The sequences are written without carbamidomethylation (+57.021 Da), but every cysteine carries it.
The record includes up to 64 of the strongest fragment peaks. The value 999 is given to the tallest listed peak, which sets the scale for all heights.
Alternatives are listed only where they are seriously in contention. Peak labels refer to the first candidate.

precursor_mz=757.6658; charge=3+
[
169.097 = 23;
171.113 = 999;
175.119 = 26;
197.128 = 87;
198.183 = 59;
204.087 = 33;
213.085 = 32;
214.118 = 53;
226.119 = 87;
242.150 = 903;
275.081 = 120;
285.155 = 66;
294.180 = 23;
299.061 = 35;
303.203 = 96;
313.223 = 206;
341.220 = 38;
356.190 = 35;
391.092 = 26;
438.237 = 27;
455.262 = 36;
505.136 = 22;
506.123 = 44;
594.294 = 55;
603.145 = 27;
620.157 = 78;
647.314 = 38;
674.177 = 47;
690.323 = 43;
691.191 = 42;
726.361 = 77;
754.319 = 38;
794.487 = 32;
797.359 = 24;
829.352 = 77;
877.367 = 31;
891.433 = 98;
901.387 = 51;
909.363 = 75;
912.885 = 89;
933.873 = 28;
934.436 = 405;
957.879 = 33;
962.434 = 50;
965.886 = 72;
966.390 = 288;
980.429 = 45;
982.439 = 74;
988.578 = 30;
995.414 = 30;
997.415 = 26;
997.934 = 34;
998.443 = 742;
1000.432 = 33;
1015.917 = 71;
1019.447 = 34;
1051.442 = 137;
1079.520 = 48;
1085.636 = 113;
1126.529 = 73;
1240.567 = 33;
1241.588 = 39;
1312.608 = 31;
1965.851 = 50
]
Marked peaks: 303.203 y(3) | 594.294 y(6) | 754.319 y(7) | 901.387 y(8) | 998.443 y(9) | 1126.529 y(10) | 1240.567 y(11) | 965.886 y(17) 2+ | 171.113 b(2) | 242.150 b(3) | 341.220 b(4) | 455.262 b(5) | 690.323 y(7)-CH4SO | 980.429 y(9)-H2O | 647.314 y(12)-H2O 2+ | 1965.851 y(18)-CH4SO | 438.237 b(5)-NH3 | 313.223 a(4) | 214.118 internal-VN | 275.081 internal-NC | 285.155 internal-AVN | 356.190 internal-AAVN | 391.092 internal-CDD | 505.136 internal-NCDD
What it could be:
- VAAVNCDDDANKPFCGSM(+15.99)GVK [0.99]
Molecular formula: C92H147N27O34S3 | Calculated monoisotopic mass: 2269.9766 Da | Precursor mass error: -0.4 ppm | Bonds covered: 11 of 20 | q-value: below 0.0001 | Protein match: protein disulfide-isomerase (SMACR_01494, A0A8S8ZG83) | Location: 82-102 | Residues the ladder does not order: V1-A2, C6-A10, G16-M18, G19-K21

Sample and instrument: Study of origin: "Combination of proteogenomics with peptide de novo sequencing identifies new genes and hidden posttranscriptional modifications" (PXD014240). The sample was prepared from Sordaria macrospora. Enzyme: trypsin.